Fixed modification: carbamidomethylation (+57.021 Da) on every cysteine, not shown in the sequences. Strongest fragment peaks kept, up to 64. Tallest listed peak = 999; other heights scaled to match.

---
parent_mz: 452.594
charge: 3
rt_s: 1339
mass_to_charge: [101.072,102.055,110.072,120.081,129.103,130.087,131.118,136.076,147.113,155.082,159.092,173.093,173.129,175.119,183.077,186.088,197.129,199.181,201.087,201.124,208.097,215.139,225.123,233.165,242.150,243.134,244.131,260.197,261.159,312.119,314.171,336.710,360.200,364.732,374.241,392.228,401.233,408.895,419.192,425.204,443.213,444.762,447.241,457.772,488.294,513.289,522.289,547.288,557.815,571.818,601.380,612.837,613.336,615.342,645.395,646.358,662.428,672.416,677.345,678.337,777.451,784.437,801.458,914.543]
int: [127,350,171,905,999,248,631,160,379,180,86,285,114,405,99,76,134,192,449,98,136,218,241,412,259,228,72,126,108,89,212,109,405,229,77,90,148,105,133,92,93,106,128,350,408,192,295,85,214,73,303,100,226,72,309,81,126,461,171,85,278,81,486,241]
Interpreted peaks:
801.458,y7
672.416,y6
488.294,y4
175.119,y1
360.200,y3
102.055,E immonium
457.772,y8^2+
601.380,y5
242.150,b2
225.123,b2-NH3
914.543,y8
613.336,y11-NH3^2+
557.815,y10^2+
314.171,internal AEI
513.289,y9-H2O^2+
401.233,y7^2+
101.072,Q immonium
336.710,y6^2+
612.837,y11-H2O^2+
443.213,internal AEIE
425.204,b4-NH3
392.228,y7-H2O^2+
784.437,y7-NH3
Sequence: LQAEIEALKGQR, 0.99
Monoisotopic mass: 1354.7569 Da
Bond coverage: 8 of 11
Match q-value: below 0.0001
Protein match: Keratin, type II cytoskeletal 8 (Krt8, P11679)
Protein positions: 323-334
Organism: Mus musculus
Residues whose order the peaks leave open: L1-Q2, A3-E4, G10-Q11

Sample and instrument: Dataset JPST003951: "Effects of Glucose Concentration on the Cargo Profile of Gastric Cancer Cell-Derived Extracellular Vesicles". The biological material was derived from Mus musculus. Experimental condition: strain: GAN-KP gastric cancer cells; material: extracellular vesicles from conditioned medium. Enzymatic digestion was performed using trypsin. Note that the instrument was Q Exactive.